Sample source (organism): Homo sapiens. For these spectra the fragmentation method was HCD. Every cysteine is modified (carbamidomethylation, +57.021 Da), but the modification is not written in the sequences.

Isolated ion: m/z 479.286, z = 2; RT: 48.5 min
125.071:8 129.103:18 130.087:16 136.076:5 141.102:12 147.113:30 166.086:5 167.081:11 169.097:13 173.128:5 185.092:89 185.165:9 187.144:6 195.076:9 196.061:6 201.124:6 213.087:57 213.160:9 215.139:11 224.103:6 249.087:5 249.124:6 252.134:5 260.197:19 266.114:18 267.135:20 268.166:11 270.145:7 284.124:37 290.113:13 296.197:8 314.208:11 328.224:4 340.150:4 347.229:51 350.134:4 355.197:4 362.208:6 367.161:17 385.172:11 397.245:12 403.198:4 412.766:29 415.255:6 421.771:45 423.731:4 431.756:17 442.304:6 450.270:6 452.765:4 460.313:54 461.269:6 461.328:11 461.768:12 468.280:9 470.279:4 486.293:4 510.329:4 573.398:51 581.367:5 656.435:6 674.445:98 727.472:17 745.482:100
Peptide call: N[+0.9840]PATLLSLK (prob. 0.99)
Bond coverage: 8 of 8 | Precursor neutral mass: 956.557 Da | Order not shown by the fragments: none
Ions assigned: 745.482 y7 | 674.445 y6 | 185.092 a2 | 213.087 b2 | 460.313 y4 | 347.229 y3 | 573.398 y5 | 421.771 y8²⁺ | 284.124 b3 | 147.113 y1 | 412.766 y8-H2O²⁺ | 260.197 y2 | 129.103 y1-H2O | 266.114 b3-H2O | 727.472 y7-H2O | 367.161 b4-H2O | 130.087 y1-NH3 | 169.097 int PA | 141.102 int PA-CO | 385.172 b4 | 215.139 int TL | 314.208 int LLS | 195.076 b2-H2O | 296.197 int LLS-H2O | 270.145 int PAT | 415.255 int TLLS | 196.061 b2-NH3 | 442.304 y4-H2O | 187.144 int TL-CO | 201.124 int LS | 656.435 y6-H2O | 252.134 int PAT-H2O | 173.128 int LS-CO | 328.224 int TLL | 470.279 precursor-H2O²⁺